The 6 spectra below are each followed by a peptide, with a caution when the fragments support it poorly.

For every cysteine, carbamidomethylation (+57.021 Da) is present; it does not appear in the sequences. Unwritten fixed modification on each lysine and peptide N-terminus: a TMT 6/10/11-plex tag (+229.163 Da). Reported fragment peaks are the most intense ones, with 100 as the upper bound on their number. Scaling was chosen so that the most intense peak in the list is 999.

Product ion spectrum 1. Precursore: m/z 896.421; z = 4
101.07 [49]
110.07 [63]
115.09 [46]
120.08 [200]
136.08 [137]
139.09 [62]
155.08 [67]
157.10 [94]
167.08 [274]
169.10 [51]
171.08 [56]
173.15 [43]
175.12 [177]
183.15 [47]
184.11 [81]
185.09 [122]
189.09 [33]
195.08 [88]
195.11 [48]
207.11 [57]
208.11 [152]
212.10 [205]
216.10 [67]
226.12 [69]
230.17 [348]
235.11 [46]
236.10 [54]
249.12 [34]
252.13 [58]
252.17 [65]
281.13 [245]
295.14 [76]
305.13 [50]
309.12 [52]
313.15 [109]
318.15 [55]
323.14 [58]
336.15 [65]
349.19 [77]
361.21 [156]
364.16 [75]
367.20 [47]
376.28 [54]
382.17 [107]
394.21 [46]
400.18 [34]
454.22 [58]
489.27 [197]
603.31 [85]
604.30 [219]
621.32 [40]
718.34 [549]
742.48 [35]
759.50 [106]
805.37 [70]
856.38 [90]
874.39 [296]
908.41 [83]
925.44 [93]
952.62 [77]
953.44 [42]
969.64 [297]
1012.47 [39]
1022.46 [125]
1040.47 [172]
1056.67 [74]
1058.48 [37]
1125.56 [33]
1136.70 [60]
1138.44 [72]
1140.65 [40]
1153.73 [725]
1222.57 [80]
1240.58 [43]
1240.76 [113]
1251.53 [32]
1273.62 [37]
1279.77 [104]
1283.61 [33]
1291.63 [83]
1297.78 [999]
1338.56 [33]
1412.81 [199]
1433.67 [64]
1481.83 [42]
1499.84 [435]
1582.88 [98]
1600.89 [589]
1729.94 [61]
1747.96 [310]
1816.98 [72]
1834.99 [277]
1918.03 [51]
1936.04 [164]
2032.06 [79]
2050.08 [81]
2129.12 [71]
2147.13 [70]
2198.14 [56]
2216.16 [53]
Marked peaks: 1297.78 -> y11; 1153.73 -> y9; 1600.89 -> y14; 718.34 -> b4; 1499.84 -> y13; 230.17 -> intact tag; 1747.96 -> y15; 969.64 -> y7; 1834.99 -> y16; 167.08 -> internal PS-H2O; 604.30 -> b3; 212.10 -> internal PN; 120.08 -> immonium F; 1412.81 -> y12; 489.27 -> b2; 175.12 -> y1; 1936.04 -> y17; 361.21 -> b1; 185.09 -> internal PS; 1240.76 -> y10; 313.15 -> internal PNT; 759.50 -> y5; 1279.77 -> y11-H2O; 1582.88 -> y14-H2O; 157.10 -> internal PS-CO; 184.11 -> internal PN-CO; 2050.08 -> y18; 2032.06 -> y18-H2O; 952.62 -> y7-NH3; 295.14 -> internal PNT-H2O; 1056.67 -> y8; 1816.98 -> y16-H2O; 1138.44 -> b8-H3PO4; 2129.12 -> y19-H2O; 2147.13 -> y19; 216.10 -> internal NT; 1729.94 -> y15-H2O; 1136.70 -> y9-NH3; 207.11 -> internal SF-CO; 171.08 -> internal TS-H2O; 2216.16 -> y20-H2O; 1918.03 -> y17-H2O; 101.07 -> immonium Q; 235.11 -> internal SF; 1481.83 -> y13-H2O; 742.48 -> y5-NH3; 400.18 -> internal SPNT; 249.12 -> internal FT; 1338.56 -> b10-H3PO4; 189.09 -> internal TS; 1251.53 -> b9-H3PO4
Best match: MQN[Deamidated]NS[Phospho]S[Phospho]PSISPNTSFTSDGSPSPLGGIKR (50%); else MQNN[Deamidated]S[Phospho]S[Phospho]PSISPNTSFTSDGSPSPLGGIKR (40%)

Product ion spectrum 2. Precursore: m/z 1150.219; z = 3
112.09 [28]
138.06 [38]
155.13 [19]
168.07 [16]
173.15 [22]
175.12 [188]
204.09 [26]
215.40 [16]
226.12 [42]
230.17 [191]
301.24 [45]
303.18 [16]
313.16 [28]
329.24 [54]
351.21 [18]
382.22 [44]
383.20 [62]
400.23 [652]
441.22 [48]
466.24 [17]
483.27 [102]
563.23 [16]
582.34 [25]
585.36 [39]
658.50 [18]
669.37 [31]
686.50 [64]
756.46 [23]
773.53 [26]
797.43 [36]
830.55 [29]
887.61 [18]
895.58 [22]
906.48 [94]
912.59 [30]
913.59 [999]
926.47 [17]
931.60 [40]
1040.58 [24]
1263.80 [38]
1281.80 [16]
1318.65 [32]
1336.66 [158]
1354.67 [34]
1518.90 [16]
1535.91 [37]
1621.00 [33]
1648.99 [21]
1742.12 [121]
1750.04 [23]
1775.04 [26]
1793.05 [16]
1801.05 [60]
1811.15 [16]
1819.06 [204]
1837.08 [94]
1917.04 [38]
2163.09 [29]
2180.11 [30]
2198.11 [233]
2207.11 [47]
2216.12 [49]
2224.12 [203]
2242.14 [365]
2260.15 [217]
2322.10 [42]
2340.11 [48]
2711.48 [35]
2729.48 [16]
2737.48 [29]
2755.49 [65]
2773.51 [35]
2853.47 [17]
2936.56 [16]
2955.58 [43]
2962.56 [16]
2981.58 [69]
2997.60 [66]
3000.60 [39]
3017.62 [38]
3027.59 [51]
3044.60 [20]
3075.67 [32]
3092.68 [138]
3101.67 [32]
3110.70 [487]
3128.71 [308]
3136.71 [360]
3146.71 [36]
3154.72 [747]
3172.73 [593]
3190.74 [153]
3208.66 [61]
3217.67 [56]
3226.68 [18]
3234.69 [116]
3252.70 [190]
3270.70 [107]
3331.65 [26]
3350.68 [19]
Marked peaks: 913.59 -> b5-H2O; 400.23 -> y3; 230.17 -> intact tag; 175.12 -> y1; 1336.66 -> y12-H3PO4; 483.27 -> y4-H3PO4; 686.50 -> b2; 383.20 -> y3-NH3; 329.24 -> b1; 301.24 -> a1; 382.22 -> y3-H2O; 931.60 -> b5; 1263.80 -> b8-H2O; 1917.04 -> b14-H3PO4; 1535.91 -> b11-H3PO4; 797.43 -> y7-H3PO4; 669.37 -> y6-H3PO4; 830.55 -> b4; 112.09 -> immonium R-NH3; 773.53 -> b3; 582.34 -> y5-H3PO4; 1750.04 -> b13-H3PO4; 1648.99 -> b12-H3PO4; 351.21 -> internal PPR; 658.50 -> a2; 926.47 -> y8-H3PO4; 563.23 -> y4-H2O; 303.18 -> y2; 1281.80 -> b8
Best match: VKSGTPPRQGS[Phospho]ITS[Phospho]PQANEQSVT[Phospho]PQR (55%); else VKSGTPPRQGSIT[Phospho]S[Phospho]PQANEQSVT[Phospho]PQR (25%); else VKSGT[Phospho]PPRQGSITS[Phospho]PQANEQSVT[Phospho]PQR (15%)
Positional isomers that this scan does not fully resolve.

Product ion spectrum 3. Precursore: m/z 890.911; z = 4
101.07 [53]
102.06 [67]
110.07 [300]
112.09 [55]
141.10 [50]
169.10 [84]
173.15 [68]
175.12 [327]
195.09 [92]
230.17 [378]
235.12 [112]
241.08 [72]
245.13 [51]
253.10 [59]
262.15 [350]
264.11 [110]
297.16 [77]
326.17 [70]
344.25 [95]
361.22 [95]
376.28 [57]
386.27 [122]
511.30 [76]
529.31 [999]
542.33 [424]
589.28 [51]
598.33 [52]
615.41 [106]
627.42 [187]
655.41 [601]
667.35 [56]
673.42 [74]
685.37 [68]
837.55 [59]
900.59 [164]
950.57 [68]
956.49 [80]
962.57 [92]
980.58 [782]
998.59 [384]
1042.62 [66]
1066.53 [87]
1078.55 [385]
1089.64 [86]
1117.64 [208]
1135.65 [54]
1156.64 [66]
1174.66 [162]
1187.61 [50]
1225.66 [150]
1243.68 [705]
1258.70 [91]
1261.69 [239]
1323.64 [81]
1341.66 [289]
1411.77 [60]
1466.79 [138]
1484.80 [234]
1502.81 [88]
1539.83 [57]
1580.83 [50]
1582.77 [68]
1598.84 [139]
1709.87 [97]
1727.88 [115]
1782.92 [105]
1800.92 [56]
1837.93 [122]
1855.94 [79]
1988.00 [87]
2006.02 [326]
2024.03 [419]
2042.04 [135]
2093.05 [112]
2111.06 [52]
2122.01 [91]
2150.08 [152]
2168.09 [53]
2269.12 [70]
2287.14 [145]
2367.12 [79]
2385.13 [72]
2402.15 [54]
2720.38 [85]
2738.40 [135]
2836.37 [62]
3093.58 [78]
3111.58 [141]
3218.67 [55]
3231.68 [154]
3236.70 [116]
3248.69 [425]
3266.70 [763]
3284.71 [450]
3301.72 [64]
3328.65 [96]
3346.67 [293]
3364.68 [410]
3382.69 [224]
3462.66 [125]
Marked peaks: 529.31 -> y5; 980.58 -> b7-H3PO4; 655.41 -> b4-H3PO4; 542.33 -> b3-H3PO4; 2024.03 -> y17-H3PO4; 1078.55 -> b7; 230.17 -> intact tag; 262.15 -> y2; 175.12 -> y1; 110.07 -> immonium H; 1341.66 -> b10-H3PO4; 1484.80 -> y12-H3PO4; 1117.64 -> b8-H3PO4; 1174.66 -> b9-H3PO4; 1598.84 -> y13-H3PO4; 386.27 -> b1; 1727.88 -> y14-H3PO4; 361.22 -> y3; 1258.70 -> y10-H3PO4; 2122.01 -> y17; 1855.94 -> y15-H3PO4; 297.16 -> internal PAQ; 511.30 -> y5-H2O; 2385.13 -> y20-H3PO4; 326.17 -> internal PLD; 1582.77 -> y12; 685.37 -> y7-H3PO4; 102.06 -> immonium E; 1042.62 -> y8-H3PO4; 112.09 -> immonium R-NH3; 101.07 -> immonium Q; 598.33 -> y6-H3PO4; 245.13 -> y2-NH3
Best match: RSS[Phospho]LPLDHGS[Phospho]PAQENPESEKSS[Phospho]PAVSR (65%); else RS[Phospho]SLPLDHGS[Phospho]PAQENPESEKSS[Phospho]PAVSR (30%)
Positional isomers that this scan does not fully resolve.

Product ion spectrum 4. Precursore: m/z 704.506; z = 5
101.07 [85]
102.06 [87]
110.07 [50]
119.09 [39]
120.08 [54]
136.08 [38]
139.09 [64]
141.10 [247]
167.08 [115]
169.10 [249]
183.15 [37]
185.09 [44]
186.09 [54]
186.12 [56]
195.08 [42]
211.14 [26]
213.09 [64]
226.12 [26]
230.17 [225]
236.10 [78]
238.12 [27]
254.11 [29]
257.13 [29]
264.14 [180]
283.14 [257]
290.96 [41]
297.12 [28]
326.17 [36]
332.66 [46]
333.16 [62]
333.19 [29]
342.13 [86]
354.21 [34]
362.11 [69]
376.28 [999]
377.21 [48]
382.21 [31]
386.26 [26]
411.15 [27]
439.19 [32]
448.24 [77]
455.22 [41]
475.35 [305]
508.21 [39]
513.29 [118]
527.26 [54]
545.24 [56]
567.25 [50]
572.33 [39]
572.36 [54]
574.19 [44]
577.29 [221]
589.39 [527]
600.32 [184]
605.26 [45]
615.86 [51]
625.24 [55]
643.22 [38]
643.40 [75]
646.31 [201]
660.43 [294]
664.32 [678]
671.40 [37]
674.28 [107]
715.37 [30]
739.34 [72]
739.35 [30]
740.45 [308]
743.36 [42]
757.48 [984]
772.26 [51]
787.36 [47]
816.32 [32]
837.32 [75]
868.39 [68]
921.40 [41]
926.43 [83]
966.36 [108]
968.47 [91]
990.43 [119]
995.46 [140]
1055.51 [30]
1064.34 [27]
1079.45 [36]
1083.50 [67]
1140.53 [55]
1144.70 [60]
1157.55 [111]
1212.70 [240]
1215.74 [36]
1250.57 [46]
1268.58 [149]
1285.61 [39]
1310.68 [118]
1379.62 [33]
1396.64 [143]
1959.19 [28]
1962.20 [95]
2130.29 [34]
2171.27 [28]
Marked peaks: 376.28 -> y1; 757.48 -> y5; 664.32 -> b4; 589.39 -> y3; 740.45 -> y5-NH3; 475.35 -> y2; 660.43 -> y4; 283.14 -> internal PAN; 169.10 -> internal PA; 141.10 -> internal PA-CO; 230.17 -> intact tag; 577.29 -> b3; 646.31 -> b4-H2O; 600.32 -> b4-CH4SO; 990.43 -> b7-H3PO4; 513.29 -> b3-CH4SO; 167.08 -> internal SP-H2O; 102.06 -> immonium E; 342.13 -> internal PDE; 101.07 -> immonium Q; 448.24 -> b2; 643.40 -> y4-NH3; 362.11 -> internal PPS[Phospho]; 213.09 -> internal PD; 186.09 -> internal GQ; 572.36 -> y3-NH3; 377.21 -> b1; 1250.57 -> y21-H3PO4^2; 574.19 -> internal PPS[Phospho]PD; 185.09 -> internal SP; 743.36 -> b5-H2O; 455.22 -> internal PDEL; 921.40 -> b6; 183.15 -> internal LP-CO; 382.21 -> internal PANV; 257.13 -> internal QQ; 211.14 -> internal LP; 226.12 -> internal QP
Best match: M[Oxidation]AESPCS[Phospho]PSGQQPPS[Phospho]PPS[Phospho]PDELPANVK (40%); else M[Oxidation]AESPCS[Phospho]PS[Phospho]GQQPPS[Phospho]PPSPDELPANVK (30%); else M[Oxidation]AESPCS[Phospho]PS[Phospho]GQQPPSPPS[Phospho]PDELPANVK (15%)
Positional isomers that this scan does not fully resolve.

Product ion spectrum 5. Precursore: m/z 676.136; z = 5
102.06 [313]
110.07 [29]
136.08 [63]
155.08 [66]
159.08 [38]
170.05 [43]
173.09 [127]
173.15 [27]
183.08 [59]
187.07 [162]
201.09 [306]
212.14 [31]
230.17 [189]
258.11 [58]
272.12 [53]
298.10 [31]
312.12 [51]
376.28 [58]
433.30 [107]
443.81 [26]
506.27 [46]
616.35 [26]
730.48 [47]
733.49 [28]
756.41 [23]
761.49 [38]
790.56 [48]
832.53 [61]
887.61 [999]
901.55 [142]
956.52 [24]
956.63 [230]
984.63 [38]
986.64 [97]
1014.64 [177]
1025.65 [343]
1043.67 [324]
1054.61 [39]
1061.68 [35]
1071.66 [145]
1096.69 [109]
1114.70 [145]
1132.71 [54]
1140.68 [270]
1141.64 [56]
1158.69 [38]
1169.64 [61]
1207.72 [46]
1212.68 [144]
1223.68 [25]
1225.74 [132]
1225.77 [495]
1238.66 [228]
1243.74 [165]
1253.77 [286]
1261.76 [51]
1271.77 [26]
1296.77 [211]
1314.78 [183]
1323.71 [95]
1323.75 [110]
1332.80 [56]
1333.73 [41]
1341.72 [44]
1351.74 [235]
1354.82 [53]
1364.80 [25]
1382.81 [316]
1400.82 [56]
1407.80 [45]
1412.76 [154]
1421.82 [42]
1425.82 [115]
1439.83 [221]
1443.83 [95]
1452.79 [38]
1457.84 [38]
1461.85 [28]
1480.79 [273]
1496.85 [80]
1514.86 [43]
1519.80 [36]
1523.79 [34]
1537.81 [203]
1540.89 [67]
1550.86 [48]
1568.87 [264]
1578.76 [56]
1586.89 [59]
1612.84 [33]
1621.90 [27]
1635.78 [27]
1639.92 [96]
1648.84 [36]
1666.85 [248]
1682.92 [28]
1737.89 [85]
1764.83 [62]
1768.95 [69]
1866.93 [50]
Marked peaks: 887.61 -> y4; 1043.67 -> y6-H3PO4; 102.06 -> immonium E; 201.09 -> internal EA; 1480.79 -> b10-H3PO4; 1666.85 -> b12-H3PO4; 1351.74 -> b9-H3PO4; 956.63 -> y5-H3PO4; 1238.66 -> b8-H3PO4; 1537.81 -> b11-H3PO4; 230.17 -> intact tag; 1314.78 -> y9-H3PO4; 1014.64 -> b6-H3PO4; 1243.74 -> y8-H3PO4; 187.07 -> internal EG; 1412.76 -> y9; 1071.66 -> b7-H3PO4; 1114.70 -> y7-H3PO4; 1212.68 -> y7; 901.55 -> b5-H3PO4; 173.09 -> internal EA-CO; 433.30 -> y2; 1323.71 -> y8-H2O; 1443.83 -> y10-H3PO4; 1737.89 -> b13-H3PO4; 1764.83 -> b12; 832.53 -> b4; 1169.64 -> b7; 183.08 -> internal EA-H2O; 258.11 -> internal GEA; 376.28 -> y1; 1578.76 -> b10; 1141.64 -> y6; 272.12 -> internal AEA; 1866.93 -> b14-H3PO4; 790.56 -> y3; 1341.72 -> y8; 1514.86 -> y11-H3PO4; 1054.61 -> y5; 761.49 -> b3; 159.08 -> internal AS; 1523.79 -> y10-H2O; 1612.84 -> y11; 733.49 -> a3; 1635.78 -> b11
Best match: SSKAS[Phospho]LGS[Phospho]LEGEAEAEASS[Phospho]PKGK (95%)
Formula: C123[13C]16H237N30[15N]4O55P3; Explained intensity: 57%; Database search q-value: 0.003

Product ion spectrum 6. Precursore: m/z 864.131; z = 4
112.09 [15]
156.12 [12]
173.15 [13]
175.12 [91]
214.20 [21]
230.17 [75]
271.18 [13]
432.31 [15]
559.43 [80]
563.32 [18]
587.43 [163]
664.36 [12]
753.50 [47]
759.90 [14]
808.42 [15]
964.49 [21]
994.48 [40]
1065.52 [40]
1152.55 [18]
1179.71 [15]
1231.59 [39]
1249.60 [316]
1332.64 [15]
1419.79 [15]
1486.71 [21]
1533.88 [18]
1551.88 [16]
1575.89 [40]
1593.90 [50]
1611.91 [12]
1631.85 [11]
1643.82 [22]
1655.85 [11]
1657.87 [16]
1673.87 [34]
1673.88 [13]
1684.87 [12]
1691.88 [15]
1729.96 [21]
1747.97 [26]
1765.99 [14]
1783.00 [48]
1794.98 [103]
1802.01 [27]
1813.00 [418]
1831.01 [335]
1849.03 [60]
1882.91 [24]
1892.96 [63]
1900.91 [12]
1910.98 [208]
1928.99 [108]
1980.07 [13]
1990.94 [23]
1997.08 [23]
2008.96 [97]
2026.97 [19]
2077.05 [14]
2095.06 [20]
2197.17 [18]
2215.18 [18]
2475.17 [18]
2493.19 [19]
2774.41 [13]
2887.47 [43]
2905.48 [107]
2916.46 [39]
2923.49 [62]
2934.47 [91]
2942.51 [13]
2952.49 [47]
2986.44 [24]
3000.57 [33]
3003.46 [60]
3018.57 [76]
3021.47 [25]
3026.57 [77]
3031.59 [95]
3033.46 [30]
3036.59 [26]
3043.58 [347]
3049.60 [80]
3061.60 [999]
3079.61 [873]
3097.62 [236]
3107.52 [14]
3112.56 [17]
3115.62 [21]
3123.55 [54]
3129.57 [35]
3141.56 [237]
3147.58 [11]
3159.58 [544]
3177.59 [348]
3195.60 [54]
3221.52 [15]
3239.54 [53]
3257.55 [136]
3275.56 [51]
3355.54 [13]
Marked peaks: 1249.60 -> y13; 587.43 -> b1; 175.12 -> y1; 559.43 -> a1; 230.17 -> intact tag; 753.50 -> b3-H3PO4; 1065.52 -> y11; 994.48 -> y10; 1231.59 -> y13-H2O; 1486.71 -> y16-H3PO4; 563.32 -> y5; 1152.55 -> y12; 112.09 -> immonium R-NH3; 808.42 -> y8; 1332.64 -> y14-H3PO4; 271.18 -> y2-NH3; 664.36 -> y6; 1900.91 -> y20-H3PO4
Best match: KPS[Phospho]GGS[Phospho]S[Phospho]RGNSRPGT[Phospho]PSAEGGSTSSTLR (50%); else KPS[Phospho]GGSS[Phospho]RGNS[Phospho]RPGT[Phospho]PSAEGGSTSSTLR (15%); else KPS[Phospho]GGS[Phospho]SRGNS[Phospho]RPGT[Phospho]PSAEGGSTSSTLR (15%); else KPS[Phospho]GGS[Phospho]S[Phospho]RGNS[Phospho]RPGTPSAEGGSTSSTLR (5%)
Positional isomers that this scan does not fully resolve.

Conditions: Species sampled: Homo sapiens. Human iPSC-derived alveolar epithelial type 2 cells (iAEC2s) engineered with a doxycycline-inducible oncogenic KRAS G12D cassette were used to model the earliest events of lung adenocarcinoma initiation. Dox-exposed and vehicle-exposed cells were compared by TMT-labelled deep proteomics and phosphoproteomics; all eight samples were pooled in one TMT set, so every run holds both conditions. The proteins underwent trypsin digestion. The spectra were recorded on Q Exactive HF-X. Multiply charged fragments may be listed at their singly charged m/z, since the data were charge-deconvoluted.